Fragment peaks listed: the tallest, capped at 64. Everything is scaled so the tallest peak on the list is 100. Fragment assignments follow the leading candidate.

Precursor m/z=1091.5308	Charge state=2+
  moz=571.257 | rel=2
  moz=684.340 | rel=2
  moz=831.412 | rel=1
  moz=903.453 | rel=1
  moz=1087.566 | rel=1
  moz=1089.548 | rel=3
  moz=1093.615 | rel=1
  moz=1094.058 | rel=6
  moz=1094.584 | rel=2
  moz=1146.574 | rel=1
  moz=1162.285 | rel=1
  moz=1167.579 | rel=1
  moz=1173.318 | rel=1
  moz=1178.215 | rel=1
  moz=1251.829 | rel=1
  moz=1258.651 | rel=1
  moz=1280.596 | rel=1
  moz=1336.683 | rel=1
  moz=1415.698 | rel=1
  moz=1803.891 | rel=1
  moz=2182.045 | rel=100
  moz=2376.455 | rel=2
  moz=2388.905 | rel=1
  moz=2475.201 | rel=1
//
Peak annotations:
571.257  b6
684.340  b7
831.412  b8
1280.596  y10
2182.045  parent
Suggested sequence: HGFSAALFAPGWVYEC(+57.02)LEK
Conf.: toss-up, 60%
Observed mass: 2181.047 Da

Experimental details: Species sampled: Mus musculus. The study examines the role of Lima1 in mouse embryos and pluripotent stem cells, including its control by the naive pluripotency circuit and its function in membrane blebbing and mitochondrial energetics. This proteomics dataset identifies potential Lima1 interactors by proximity-dependent biotinylation followed by enrichment of biotinylated peptides. Conditions of this sample: treatment: proximity-dependent biotinylation of Lima1 interactors; extract: anti-biotin antibody enrichment of biotinylated peptides. The peptides come from proteins digested with trypsin. Instrument used: timsTOF Pro. Note that fragments of known charge are reported as if singly charged.